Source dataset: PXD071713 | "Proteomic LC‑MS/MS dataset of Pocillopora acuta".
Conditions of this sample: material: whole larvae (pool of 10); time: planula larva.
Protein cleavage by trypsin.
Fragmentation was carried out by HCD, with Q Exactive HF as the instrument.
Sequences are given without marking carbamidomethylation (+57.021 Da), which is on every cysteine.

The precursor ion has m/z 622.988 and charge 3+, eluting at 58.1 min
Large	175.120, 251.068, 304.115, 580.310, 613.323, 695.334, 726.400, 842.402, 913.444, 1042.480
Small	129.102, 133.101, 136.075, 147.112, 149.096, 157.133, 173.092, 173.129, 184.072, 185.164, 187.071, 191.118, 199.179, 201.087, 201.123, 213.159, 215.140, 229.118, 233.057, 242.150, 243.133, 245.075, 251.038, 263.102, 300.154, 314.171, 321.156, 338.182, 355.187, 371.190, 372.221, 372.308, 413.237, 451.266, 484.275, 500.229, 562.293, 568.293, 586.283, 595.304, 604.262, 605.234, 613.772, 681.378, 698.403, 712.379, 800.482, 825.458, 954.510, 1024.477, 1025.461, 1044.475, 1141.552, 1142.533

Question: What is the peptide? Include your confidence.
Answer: LEALGEIVEAFDEIYR 0.99

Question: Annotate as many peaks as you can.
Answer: 136.075 -> Imm-Y; 173.092 -> int(EA-28); 175.120 -> y1; 185.164 -> int(IV-28); 187.071 -> int(GE); 201.087 -> int(EA); 201.123 -> int(VE-28); 213.159 -> int(IV); 215.140 -> a2; 229.118 -> int(VE); 242.150 -> int(ALG); 243.133 -> b2; 245.075 -> int(DE); 263.102 -> int(FD); 300.154 -> int(LGE); 314.171 -> b3; 321.156 -> y2-17; 338.182 -> y2; 371.190 -> int(EALG); 413.237 -> int(LGEI); 451.266 -> y3; 484.275 -> b5; 562.293 -> y4-18; 580.310 -> y4; 595.304 -> b6-18; 613.323 -> b6; 695.334 -> y5; 698.403 -> a7; 726.400 -> b7; 842.402 -> y6; 913.444 -> y7; 954.510 -> b9; 1024.477 -> y8-18; 1025.461 -> y8-17; 1042.480 -> y8; 1141.552 -> y9

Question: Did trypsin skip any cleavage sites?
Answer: Missed cleavages: none.